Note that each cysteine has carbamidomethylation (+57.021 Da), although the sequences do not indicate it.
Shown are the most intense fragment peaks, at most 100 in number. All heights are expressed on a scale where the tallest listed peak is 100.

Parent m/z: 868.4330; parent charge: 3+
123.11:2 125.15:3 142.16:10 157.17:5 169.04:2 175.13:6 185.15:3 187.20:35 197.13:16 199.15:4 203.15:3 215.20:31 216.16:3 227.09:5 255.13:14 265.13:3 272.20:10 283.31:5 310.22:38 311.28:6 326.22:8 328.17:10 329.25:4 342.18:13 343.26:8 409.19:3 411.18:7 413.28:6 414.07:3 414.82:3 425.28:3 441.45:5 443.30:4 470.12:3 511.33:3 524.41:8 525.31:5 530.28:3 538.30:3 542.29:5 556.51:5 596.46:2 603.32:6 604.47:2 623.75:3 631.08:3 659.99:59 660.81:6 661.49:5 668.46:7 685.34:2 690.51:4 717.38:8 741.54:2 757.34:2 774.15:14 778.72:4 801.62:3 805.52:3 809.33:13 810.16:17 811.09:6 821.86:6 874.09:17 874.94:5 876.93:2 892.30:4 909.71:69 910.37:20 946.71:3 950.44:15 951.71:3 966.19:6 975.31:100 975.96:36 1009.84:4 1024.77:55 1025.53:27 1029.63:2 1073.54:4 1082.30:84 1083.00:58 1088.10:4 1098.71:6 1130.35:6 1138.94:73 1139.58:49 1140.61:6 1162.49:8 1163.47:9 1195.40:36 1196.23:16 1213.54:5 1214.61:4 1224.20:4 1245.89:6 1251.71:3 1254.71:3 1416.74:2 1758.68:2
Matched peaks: 175.13 is y1 +R, 272.20 is y2 +P, 603.32 is y5 +PYA, 690.51 is y6 +S, 411.18 is y7(2+) +M, 950.44 is y8 +E, 1162.49 is y10 +PD, 659.99 is y11(2+) +R, 717.38 is y12(2+) +D, 774.15 is y13(2+) +I, 809.33 is y14(2+) +A, 874.09 is y15(2+) +E, 909.71 is y16(2+) +A, 975.31 is y17(2+) +M, 1024.77 is y18(2+) +V, 1082.30 is y19(2+) +D, 1138.94 is y20(2+) +L, 1195.40 is y21(2+) +I, 1245.89 is y22(2+) +T, 215.20 is b2 +LT, 328.17 is b3 +I, 441.45 is b4 +L, 556.51 is b5 +D, 157.17 is y1-H2O, 255.13 is y2-NH3, 326.22 is y3-NH3, 197.13 is b2-H2O, 310.22 is b3-H2O, 538.30 is b5-H2O, 187.20 is a2, 604.47 is y5 iso1
Top hit: LTILDVMAEAIDRPDEMSPYAPR
Certainty: 99%
Modified residues: none
Chemical formula: C113H183N29O37S2
Explained intensity: 61%
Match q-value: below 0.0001
Order taken from the database: P14-D15, P19-A21

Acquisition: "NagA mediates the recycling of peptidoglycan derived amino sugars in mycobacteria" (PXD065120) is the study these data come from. Taxonomy: Mycolicibacterium smegmatis. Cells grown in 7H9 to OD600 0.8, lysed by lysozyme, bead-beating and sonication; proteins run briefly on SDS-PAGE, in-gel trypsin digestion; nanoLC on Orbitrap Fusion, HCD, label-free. Sample details: material: whole cells; medium: Middlebrook 7H9; time: mid-exponential phase (OD600 0.8); genotype: wild type. The enzyme used for digestion was trypsin. Instrument of acquisition: Orbitrap Fusion. Fragment masses are of low resolution, good to about 0.5 m/z.